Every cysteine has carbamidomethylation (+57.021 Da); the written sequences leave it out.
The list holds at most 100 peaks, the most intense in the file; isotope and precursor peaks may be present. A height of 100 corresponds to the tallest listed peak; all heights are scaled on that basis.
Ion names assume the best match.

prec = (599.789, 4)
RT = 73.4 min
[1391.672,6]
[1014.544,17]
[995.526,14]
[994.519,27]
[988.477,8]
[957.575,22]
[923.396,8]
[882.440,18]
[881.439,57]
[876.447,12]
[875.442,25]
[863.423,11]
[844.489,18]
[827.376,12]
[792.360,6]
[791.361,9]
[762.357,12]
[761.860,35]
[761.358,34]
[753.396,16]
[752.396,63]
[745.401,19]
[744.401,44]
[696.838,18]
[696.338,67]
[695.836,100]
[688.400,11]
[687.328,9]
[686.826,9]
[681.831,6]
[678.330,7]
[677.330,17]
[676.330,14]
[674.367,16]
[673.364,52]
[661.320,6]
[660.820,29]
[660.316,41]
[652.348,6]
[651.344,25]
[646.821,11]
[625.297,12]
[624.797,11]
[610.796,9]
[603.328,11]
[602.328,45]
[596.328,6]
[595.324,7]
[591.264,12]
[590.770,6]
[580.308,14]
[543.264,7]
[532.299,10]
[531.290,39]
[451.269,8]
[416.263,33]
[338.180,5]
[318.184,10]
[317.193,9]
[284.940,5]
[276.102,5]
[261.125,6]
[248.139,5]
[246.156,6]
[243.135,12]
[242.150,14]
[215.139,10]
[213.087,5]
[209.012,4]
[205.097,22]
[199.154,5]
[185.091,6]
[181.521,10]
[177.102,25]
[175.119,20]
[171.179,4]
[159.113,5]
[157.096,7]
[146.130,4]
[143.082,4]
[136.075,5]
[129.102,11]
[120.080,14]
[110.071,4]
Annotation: y1 +R at 175.119; y2 +A at 246.156; y3 +A at 317.193; y4 +V at 416.263; y5 +D at 531.290; y6 +A at 602.328; y7 +A at 673.364; y8 +A at 744.401; y9 +M at 875.442; b9 at 988.477; b10^2 +P at 543.264; b11^2 +Y at 624.797; b12^2 +A at 660.316; b13^2 +A at 695.836; b14^2 +M at 761.358; b13-18^2 at 686.826; internal AA at 143.082; internal SP-28 at 157.096; internal SP at 185.091; internal VAA at 242.150; internal PY at 261.125; imm Y at 136.075; y6+i at 603.328; b11^2+i at 625.297; b12^2+i at 660.820; b12^2+2i at 661.320; y7+i at 674.367; b13-18^2+i at 687.328; b13^2+i at 696.338; b13^2+2i at 696.838; y8+i at 745.401; b14^2+i at 761.860; b14^2+2i at 762.357; y9+i at 876.447
Best candidate: VKADRDESSPYAAMMAAADVAAR - 99%
Formula: C99H162N30O35S2; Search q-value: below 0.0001; Protein match: Ribosomal protein RPS14 (RPS14, A0A125YXW1); Precursor neutral mass: 2395.127 Da
Likely also present: GFLETAELYR (2+, m/z 599.81): b2 at 205.097; b3 at 318.184; y2 at 338.180; y3 at 451.269; y4 at 580.308; y5 at 651.344; y6 at 752.396; y7 at 881.439; y8 at 994.519

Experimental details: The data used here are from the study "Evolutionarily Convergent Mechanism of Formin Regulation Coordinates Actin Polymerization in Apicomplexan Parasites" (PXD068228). The analysed material came from Toxoplasma gondii ME49. Experimental condition: strain: ME49; extract: in-gel tryptic digest. The peptides result from digestion with trypsin. The instrument in this experiment was Orbitrap Eclipse.